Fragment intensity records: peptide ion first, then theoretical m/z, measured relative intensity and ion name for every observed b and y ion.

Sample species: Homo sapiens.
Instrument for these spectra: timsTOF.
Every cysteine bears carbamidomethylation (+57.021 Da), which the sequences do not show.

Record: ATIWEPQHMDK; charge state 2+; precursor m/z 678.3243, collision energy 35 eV
1209.5358|20 b10+
1183.5564|32 y9+
1070.4724|61 y8+
884.3931|54 y7+
755.3505|93 y6+
658.2977|21 y5+
601.2980|55 b5+
530.2391|32 y4+
472.2554|41 b4+
393.1802|59 y3+
262.1397|100 y2+

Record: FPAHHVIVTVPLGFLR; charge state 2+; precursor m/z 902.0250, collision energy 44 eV
1311.7572|54 b12+
1213.7667|57 y11+
1114.6982|73 y10+
689.3518|40 b6+
590.2834|100 b5+

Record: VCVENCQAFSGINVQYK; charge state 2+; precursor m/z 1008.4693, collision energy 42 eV
1254.6477|24 y11+
1126.5891|42 y10+
1055.5520|41 y9+
908.4836|98 y8+
821.4516|81 y7+
651.3461|100 y5+
488.2173|71 b4+
438.2347|79 y3+
359.1747|63 b3+
310.1761|69 y2+